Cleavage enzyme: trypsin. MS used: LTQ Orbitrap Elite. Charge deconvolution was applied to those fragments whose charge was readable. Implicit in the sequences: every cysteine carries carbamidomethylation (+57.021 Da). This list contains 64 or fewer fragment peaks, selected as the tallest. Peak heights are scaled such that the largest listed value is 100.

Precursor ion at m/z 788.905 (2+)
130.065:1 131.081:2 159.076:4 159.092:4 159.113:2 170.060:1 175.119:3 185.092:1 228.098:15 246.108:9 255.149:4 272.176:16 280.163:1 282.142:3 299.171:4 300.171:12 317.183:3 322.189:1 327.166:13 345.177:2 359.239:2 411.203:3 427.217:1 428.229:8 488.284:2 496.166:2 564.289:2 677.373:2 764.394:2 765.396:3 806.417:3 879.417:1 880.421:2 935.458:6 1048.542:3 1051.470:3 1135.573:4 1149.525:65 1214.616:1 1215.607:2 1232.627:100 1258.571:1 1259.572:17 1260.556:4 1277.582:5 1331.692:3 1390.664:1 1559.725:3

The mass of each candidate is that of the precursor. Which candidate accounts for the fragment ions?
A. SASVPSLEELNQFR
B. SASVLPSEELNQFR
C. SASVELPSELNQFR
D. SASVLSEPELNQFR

It is A, SASVPSLEELNQFR. Matched b and y ion counts: 13 for A, 11 for B, 10 for C and 10 for D.

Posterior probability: 99%
Ions assigned:
- y10, 1232.627
- b3-H2O, 228.098
- b4-H2O, 327.166
- b3, 246.108
- y7, 935.458
- b2, 159.076
- y9, 1135.573
- y6, 806.417
- a4, 317.183
- y1, 175.119
- y11, 1331.692
- y8, 1048.542
- a2, 131.081
- y4, 564.289
- b4, 345.177
- y5, 677.373
- y10-NH3, 1215.607
- y10-H2O, 1214.616
- internal-PS, 185.092
- y2, 322.189
- internal-PSLE, 427.217